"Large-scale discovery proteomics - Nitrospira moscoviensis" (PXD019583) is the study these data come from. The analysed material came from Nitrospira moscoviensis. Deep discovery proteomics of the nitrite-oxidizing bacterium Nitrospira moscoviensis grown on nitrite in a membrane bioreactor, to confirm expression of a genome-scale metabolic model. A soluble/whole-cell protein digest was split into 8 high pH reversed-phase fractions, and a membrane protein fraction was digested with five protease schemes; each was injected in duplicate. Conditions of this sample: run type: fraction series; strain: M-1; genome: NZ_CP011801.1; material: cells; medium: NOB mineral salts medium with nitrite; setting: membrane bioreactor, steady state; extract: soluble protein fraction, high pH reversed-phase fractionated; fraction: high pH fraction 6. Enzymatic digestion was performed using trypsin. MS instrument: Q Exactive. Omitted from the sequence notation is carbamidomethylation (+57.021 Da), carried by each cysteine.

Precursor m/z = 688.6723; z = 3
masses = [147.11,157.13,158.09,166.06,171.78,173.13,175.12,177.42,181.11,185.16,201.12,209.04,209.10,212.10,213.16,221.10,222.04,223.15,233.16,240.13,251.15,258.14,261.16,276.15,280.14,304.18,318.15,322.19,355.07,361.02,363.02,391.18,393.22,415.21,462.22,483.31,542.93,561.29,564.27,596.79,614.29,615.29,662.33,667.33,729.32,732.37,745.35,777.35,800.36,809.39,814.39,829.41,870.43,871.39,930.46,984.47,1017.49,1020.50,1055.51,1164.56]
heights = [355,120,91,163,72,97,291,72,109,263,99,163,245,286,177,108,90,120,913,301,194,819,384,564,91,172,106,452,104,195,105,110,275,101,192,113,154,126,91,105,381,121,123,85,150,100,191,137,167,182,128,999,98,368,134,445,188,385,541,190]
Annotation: 233.16 a2, 258.14 y2-18, 276.15 y2, 1020.50 y9, 261.16 b2, 147.11 y1, 462.22 y4, 745.35 y13-64^2, 809.39 y7, 777.35 y13^2, 561.29 y5, 662.33 y6, 391.18 y3
Sequence: FILHM(ox)EEKPNFTVADEK
Est. probability: 99%
Theoretical neutral mass: 2063.0034 Da
Precursor error: -4.0 ppm
Matched intensity: 33%
Cleavages seen: 10 of 16
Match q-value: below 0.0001
Protein: LemA family protein (NITMOv2_4640, A0A0K2GJ93)
Protein's organism: Nitrospira moscoviensis
Likely interfering peptide: VLFSTPGSENAVR (2+), giving 175.12 y1, 213.16 b2, 829.41 y8, 930.46 y9, 1017.49 y10, 1164.56 y11